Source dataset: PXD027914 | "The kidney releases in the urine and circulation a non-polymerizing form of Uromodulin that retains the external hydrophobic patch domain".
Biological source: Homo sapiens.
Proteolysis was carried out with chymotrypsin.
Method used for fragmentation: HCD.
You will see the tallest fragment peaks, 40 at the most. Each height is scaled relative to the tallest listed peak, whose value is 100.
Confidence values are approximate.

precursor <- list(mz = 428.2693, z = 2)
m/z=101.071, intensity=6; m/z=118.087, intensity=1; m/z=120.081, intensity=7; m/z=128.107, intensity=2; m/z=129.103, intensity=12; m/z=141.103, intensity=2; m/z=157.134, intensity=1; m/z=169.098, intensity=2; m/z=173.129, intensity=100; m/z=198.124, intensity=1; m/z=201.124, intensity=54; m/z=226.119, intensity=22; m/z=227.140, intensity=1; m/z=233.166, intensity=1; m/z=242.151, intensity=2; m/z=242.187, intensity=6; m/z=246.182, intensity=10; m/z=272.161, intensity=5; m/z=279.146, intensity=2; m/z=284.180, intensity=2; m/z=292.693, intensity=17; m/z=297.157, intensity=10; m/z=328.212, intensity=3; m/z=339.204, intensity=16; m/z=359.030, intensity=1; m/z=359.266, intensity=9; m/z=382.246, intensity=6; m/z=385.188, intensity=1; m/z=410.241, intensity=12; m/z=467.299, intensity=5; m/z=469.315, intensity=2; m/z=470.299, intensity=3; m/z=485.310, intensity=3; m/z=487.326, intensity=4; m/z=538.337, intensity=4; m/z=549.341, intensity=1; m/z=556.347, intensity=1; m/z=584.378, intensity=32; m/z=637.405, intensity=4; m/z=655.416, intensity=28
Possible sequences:
1) SLAPQIKV (0.99)
Molecular formula: C39H70N10O11
Calculated mass: 854.5226 Da
Bond coverage: 6 of 7
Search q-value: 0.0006
Specificity: one end was not made by the enzyme
Order not shown by the fragments: S1-L2
Assigned peaks:
118.087	y1
246.182	y2
359.266	y3
487.326	y4
584.378	y5
292.693	y5(2+)
655.416	y6
328.212	y6(2+)
201.124	b2
272.161	b3
469.315	y4-H2O
470.299	y4-NH3
284.180	y5-NH3(2+)
173.129	a2
141.103	int AP-CO
169.098	int AP
198.124	int PQ-CO
226.119	int PQ
242.151	int QI
242.187	int IK
297.157	int APQ
339.204	int PQI
410.241	int LAPQ
467.299	int PQIK
101.071	immonium Q